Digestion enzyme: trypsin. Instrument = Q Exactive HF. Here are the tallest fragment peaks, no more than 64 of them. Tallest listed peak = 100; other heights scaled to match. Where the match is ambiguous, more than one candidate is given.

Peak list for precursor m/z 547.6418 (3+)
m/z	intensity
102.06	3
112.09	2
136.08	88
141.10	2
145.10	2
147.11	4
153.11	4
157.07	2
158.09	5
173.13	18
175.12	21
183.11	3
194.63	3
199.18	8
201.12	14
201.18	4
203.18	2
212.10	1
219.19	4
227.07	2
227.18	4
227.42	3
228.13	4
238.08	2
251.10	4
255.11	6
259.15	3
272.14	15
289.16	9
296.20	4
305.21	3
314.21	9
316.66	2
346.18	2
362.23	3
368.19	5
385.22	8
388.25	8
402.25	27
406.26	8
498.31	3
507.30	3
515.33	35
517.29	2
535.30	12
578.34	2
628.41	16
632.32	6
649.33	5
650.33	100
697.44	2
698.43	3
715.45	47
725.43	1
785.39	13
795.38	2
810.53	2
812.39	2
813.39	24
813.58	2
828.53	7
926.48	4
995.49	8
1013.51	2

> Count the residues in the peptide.
Its length is 11 residues.

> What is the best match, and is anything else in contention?
[iTRAQ8plex]-TEDYLSLILNR
Conf.: 99%
Also possible: n/a

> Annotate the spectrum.
175.12 [y1] | 289.16 [y2] | 402.25 [y3] | 515.33 [y4] | 628.41 [y5] | 715.45 [y6] | 828.53 [y7] | 406.26 [b1] | 535.30 [b2] | 650.33 [b3] | 813.39 [b4] | 926.48 [b5] | 1013.51 [b6] | 158.09 [y1-NH3] | 272.14 [y2-NH3] | 385.22 [y3-NH3] | 498.31 [y4-NH3] | 697.44 [y6-H2O] | 698.43 [y6-NH3] | 517.29 [b2-H2O] | 632.32 [b3-H2O] | 795.38 [b4-H2O] | 995.49 [b6-H2O] | 507.30 [a2] | 785.39 [a4] | 173.13 [internal LS-CO] | 183.11 [internal LS-H2O] | 199.18 [internal LI-CO] | 201.12 [internal LS] | 227.18 [internal LI] | 228.13 [internal LN] | 296.20 [internal LSL-H2O] | 314.21 [internal LSL] | 102.06 [immonium E] | 112.09 [immonium R-NH3] | 136.08 [immonium Y] | 305.21 [tag ion]